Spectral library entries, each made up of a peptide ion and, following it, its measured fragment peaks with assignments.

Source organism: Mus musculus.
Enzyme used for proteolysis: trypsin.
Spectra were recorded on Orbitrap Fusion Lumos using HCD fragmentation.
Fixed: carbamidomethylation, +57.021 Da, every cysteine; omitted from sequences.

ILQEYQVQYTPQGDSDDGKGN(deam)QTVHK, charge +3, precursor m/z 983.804
156.076   18%; 175.118   20%; 199.180   64% (a(2)); 200.138   18% (internal QV-28); 213.087   17%;
226.118   43% (internal PQ); 227.175   44% (b(2)); 228.134   47% (internal QV); 230.113   17% (internal QT); 241.082   28%;
242.150   40% (internal LQ); 247.107   19% (internal YT-18); 258.108   64% (internal QE); 265.119   18% (internal YT); 266.161   40% (y(2)-18);
272.172   17%; 284.172   77% (y(2)); 292.129   85% (internal YQ); 339.167   22%; 346.179   16%;
355.235   35% (b(3)); 371.194   36% (internal LQE); 375.167   19% (internal QYT-18); 376.155   17%; 391.198   30% (internal YQV);
393.179   26% (internal QYT); 398.167   20% (internal PQGD); 403.161   56% (internal QEY-18); 404.149   26%; 421.174   55% (internal QEY);
484.282   35% (b(4)); 502.230   22%; 531.223   21%; 532.208   24%; 534.256   23% (y(10)-17^2);
595.326   24% (y(5)-17); 600.229   24% (internal PQGDSD); 612.352   31% (y(5)); 631.287   17%; 643.802   18% (y(12)^2);
715.253   27%; 727.374   19% (y(6)); 784.396   45% (y(7)); 833.877   22% (y(16)-17^2); 842.385   100% (y(16)^2);
892.899   18% (y(17)^2); 893.409   37%; 935.461   35%; 966.500   22%; 968.529   21%;
969.509   87% (y(9)); 974.436   18% (y(18)^2); 975.438   19%; 1029.951   17% (y(19)-17^2); 1072.425   23%;
1084.539   48% (y(10)); 1088.510   16%; 1286.599   32% (y(12)); 1287.584   31%; 1401.635   17% (y(13));
1458.645   40% (y(14)); 1551.683   17%; 1683.752   69% (y(16)); 1684.778   44%
Conf.: probable, 90%

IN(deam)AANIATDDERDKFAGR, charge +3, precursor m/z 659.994
159.077   6% (internal N(deam)A-28); 169.098   5%; 173.128   8%; 175.119   17% (y(1)); 183.112   6%;
187.071   9% (internal N(deam)A); 199.072   5%; 200.140   4% (internal NI-28); 201.123   8% (a(2)); 227.066   13%;
228.134   6% (internal NI); 229.118   18% (b(2)); 248.161   7%; 258.109   7% (internal N(deam)AA); 299.171   5% (internal ANI);
300.156   6% (b(3)); 372.152   6% (internal N(deam)AAN); 425.239   5% (y(7)^2); 432.260   5%; 440.216   5%;
468.209   9% (b(5)-17); 480.756   5% (y(8)-18^2); 481.245   5% (y(8)-17^2); 485.239   5% (b(5)); 489.761   35% (y(8)^2);
522.247   9%; 547.274   19% (y(9)^2); 567.290   6%; 578.344   15% (y(5)); 586.282   9%;
596.283   5%; 604.784   5% (y(10)^2); 610.801   11%; 611.301   21%; 638.797   5%;
655.312   18% (y(11)^2); 673.307   15%; 674.319   6%; 682.325   7%; 687.332   4%;
690.830   55% (y(12)^2); 695.348   13%; 747.372   24% (y(13)^2); 786.390   6%; 795.883   8% (y(14)-17^2);
804.395   37% (y(14)^2); 808.428   9%; 831.407   6%; 839.912   49% (y(15)^2); 875.428   25% (y(16)^2);
875.931   41% (y(16)^2 M+1); 915.429   10%; 916.419   4%; 919.446   5%; 923.941   8% (y(17)-18^2);
924.436   16% (y(17)-17^2); 932.944   100% (y(17)^2); 936.479   5%; 946.453   4%; 994.433   5%;
1029.484   5%; 1044.490   14%; 1064.524   5%; 1172.528   5%
Conf.: confident, 98%

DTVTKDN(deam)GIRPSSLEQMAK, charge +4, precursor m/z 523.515
173.128   20%; 175.119   21%; 189.087   64% (a(2)); 199.072   11% (b(2)-18); 201.123   25% (y(2)-17);
212.139   10% (internal TK-18); 217.082   30% (b(2)); 218.150   21% (y(2)); 230.077   11%; 230.150   16% (internal TK);
231.113   16%; 272.172   18%; 284.172   10%; 298.139   13% (b(3)-18); 349.190   17% (y(3));
418.243   9%; 455.238   16%; 458.134   9%; 458.255   9%; 460.216   13% (y(4)-17);
466.247   11%; 477.248   16% (y(4)); 484.287   21%; 490.920   32%; 506.253   11%;
514.753   18%; 531.325   12%; 547.284   11%; 553.281   13%; 558.956   28% (y(15)^3);
568.317   13%; 586.633   9%; 586.969   12%; 592.637   41% (y(16)^3); 606.294   22% (y(5));
616.378   26%; 625.662   33% (y(17)^3); 629.328   14%; 631.355   27%; 646.349   13%;
658.854   58% (y(12)^2); 677.838   12% (b(13)-18^2); 686.363   15%; 686.837   11% (b(13)^2); 687.410   21%;
697.362   18%; 703.373   10%; 716.366   43% (y(13)^2); 729.376   11%; 744.437   12%;
757.394   14%; 761.381   35%; 764.869   9% (y(14)-18^2); 773.881   100% (y(14)^2); 804.429   10%;
805.415   9%; 808.396   9%; 818.462   9%; 826.407   14%; 837.930   32% (y(15)^2);
874.467   10%; 888.449   19% (y(16)^2); 939.494   11%; 1198.596   9% (b(11))
Conf.: confident, 99%

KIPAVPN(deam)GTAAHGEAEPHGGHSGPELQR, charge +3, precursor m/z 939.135
169.096   80% (internal PA); 175.118   17% (y(1)); 178.228   5%; 197.164   10%; 268.165   47% (internal PAV);
313.259   6%; 324.227   5%; 351.238   6%; 353.145   6%; 416.262   12% (y(3));
481.348   15%; 492.317   6% (b(5)-17); 513.228   6% (internal PN(deam)GTAA); 524.208   9%; 587.793   10% (y(11)^2);
592.777   7%; 622.285   10%; 636.316   25% (y(12)^2); 642.353   8% (y(5)); 650.288   13%;
699.374   15% (y(6)); 764.015   9%; 769.686   28%; 770.365   8%; 786.409   20% (y(7));
824.356   7%; 829.385   13% (y(16)^2); 836.353   11%; 841.443   6%; 858.738   9% (y(26)^3);
859.398   6%; 881.407   5%; 889.922   10%; 897.915   19% (y(17)^2); 907.396   9%;
915.910   7%; 922.414   8%; 923.466   10% (y(8)); 933.426   10% (y(18)^2); 968.950   12% (y(19)^2);
980.482   13% (y(9)); 1036.430   30%; 1037.499   41% (y(10)); 1038.981   7% (y(21)-18^2); 1047.986   35% (y(21)^2);
1105.502   12% (y(22)^2); 1115.501   7%; 1136.507   7%; 1145.021   14% (y(23)-18^2); 1145.525   23% (y(23)-17^2);
1146.007   7%; 1154.025   100% (y(23)^2); 1174.567   12% (y(11)); 1203.564   6% (y(24)^2); 1253.590   7%;
1254.593   8% (y(12)-17); 1270.529   7%; 1271.619   77% (y(12)); 1287.604   23% (y(26)^2); 1303.592   10%;
1400.667   14% (y(13)); 1471.700   13% (y(14)); 1657.767   23% (y(16)); 1794.804   10% (y(17))
Conf.: confident, 99%